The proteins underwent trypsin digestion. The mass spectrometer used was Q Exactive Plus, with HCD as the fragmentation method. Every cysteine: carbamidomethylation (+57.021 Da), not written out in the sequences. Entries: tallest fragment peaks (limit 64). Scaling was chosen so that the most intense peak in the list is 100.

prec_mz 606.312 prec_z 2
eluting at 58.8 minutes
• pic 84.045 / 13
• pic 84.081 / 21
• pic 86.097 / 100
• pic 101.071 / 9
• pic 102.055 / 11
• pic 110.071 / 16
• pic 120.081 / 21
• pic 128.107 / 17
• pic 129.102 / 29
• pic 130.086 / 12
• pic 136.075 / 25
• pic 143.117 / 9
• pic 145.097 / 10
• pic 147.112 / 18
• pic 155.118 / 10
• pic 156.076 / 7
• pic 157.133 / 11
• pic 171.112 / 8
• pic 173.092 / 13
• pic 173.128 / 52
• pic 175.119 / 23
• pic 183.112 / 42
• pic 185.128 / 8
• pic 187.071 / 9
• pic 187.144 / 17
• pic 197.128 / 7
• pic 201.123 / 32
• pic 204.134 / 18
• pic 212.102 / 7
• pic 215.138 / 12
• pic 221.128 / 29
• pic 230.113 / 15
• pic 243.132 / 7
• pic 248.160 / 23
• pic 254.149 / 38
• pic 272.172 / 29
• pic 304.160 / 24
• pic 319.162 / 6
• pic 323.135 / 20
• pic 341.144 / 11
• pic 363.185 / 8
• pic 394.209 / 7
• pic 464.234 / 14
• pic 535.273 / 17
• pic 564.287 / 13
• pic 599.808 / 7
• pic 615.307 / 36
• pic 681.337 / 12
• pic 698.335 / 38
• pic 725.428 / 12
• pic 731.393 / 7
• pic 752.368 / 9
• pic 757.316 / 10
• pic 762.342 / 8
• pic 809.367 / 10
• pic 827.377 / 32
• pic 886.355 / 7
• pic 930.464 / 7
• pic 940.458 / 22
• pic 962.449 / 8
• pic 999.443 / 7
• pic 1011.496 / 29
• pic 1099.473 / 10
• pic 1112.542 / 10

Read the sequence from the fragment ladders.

Taking the precursor at m/z 606.312 with its charge of 2+, we get a neutral mass of 1210.609 Da.

y series from the C-terminal end, starting value H2O + H+ (19.018):
y1 147.112: +128.094 = K
y2 248.160: +101.048 = T
y3 363.185: +115.025 = D
y4 464.234: +101.049 = T
y5 535.273: +71.039 = A
y6 698.335: +163.062 = Y
y7 827.377: +129.042 = E
y8 940.458: +113.081 = L/I
y9 1011.496: +71.038 = A
y10 1112.542: +101.046 = T
Whole peptide (MH+) minus the last y ion: 99.07 = V

The peptide matched here is VTALEYATDTK; its mass is calculated as 1210.608 Da. Telling L from I takes more than these masses.

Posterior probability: 0.99
Ions assigned: 84.045 -> immonium E-H2O, 84.081 -> immonium K-NH3, 86.097 -> immonium L/I, 102.055 -> immonium E, 129.102 -> y1-H2O, 130.086 -> y1-NH3, 136.075 -> immonium Y, 145.097 -> internal TA-CO, 147.112 -> y1, 157.133 -> internal AL-CO, 173.092 -> internal TA, 173.128 -> a2, 183.112 -> b2-H2O, 185.128 -> internal AL, 201.123 -> b2, 215.138 -> internal LE-CO, 243.132 -> internal LE, 248.160 -> y2, 254.149 -> b3-H2O, 363.185 -> y3, 464.234 -> y4, 535.273 -> y5, 698.335 -> y6, 809.367 -> y7-H2O, 827.377 -> y7, 940.458 -> y8, 1011.496 -> y9, 1112.542 -> y10